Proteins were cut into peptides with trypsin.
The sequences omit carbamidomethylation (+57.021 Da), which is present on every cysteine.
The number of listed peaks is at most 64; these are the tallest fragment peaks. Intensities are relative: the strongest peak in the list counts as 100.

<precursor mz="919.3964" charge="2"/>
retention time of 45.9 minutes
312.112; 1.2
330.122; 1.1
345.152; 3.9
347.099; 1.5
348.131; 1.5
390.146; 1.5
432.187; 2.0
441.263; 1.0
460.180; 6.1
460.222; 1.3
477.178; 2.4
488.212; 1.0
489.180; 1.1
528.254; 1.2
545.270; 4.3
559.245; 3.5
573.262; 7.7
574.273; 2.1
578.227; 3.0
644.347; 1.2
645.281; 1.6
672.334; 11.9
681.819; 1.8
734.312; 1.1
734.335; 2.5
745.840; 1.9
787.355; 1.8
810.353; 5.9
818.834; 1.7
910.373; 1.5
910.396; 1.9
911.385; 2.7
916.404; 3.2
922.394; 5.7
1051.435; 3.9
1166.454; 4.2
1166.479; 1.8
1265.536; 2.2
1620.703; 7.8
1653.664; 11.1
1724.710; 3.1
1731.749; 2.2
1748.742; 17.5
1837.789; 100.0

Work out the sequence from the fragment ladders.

With m/z 919.3964 and charge 2+, the precursor has a neutral mass of 1836.778 Da.

The y series is read from the C-terminus and starts from water plus a proton (19.018):
y 477.178: +458.160 = a gap (residues unknown)
y 578.227: +101.049 = T
y 734.335: +156.108 = R
y 922.394: +188.059 = a gap that fits G + M (order open)
y 1051.435: +129.041 = E
y 1166.454: +115.019 = D
y 1265.536: +99.082 = V
y 1653.664: +388.128 = a gap (residues unknown)
y 1724.710: +71.046 = A
Gap from the last y ion to MH+: 113.08 = L/I

b series, read from the N-terminus, starting from a proton (1.007):
b 460.180: +459.173 = a gap (residues unknown)
b 573.262: +113.082 = L/I
b 672.334: +99.072 = V
b 787.355: +115.021 = D
b 916.404: +129.049 = E
b 1748.742: +832.338 = a gap (residues unknown)
Mass difference, last b ion to MH+ minus H2O: 71.03 = A

b 460.180 plus y 1653.664 differs from the neutral mass plus two protons by 275.05 = a gap that fits C(+57.02) + D (order open)
b 1748.742 plus y 477.178 differs from the neutral mass plus two protons by 387.13 = a gap (residues unknown)

The steps fix LA[gap 275.05]LVDE[gap 188.059]RT[gap 387.13]A, where a mass stands for residues that they leave open. L is written for L/I.

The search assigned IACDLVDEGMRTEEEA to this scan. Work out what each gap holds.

275.05 Da is C(+57.02)D, whose residues add up to 275.058.
188.059 Da is GM, whose residues add up to 188.062.
387.13 Da is EEE, whose residues add up to 387.128.
The peptide's calculated mass is 1836.787 Da.

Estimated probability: 99%
Assignments:
ACD internal: 347.099
a4: 432.187
b4: 460.180
y4: 477.178
CDLV internal: 488.212
TEEE internal: 489.180
a5: 545.270
b5: 573.262
y5: 578.227
b6: 672.334
y6: 734.335
b13++: 745.840
b7: 787.355
b14++: 810.353
y14-NH3++: 818.834
parent-H2O++: 910.396
b8: 916.404
y8: 922.394
y9: 1051.435
y10: 1166.454
y11: 1265.536
y14: 1653.664
y15: 1724.710
b15-NH3: 1731.749
b15: 1748.742
parent: 1837.789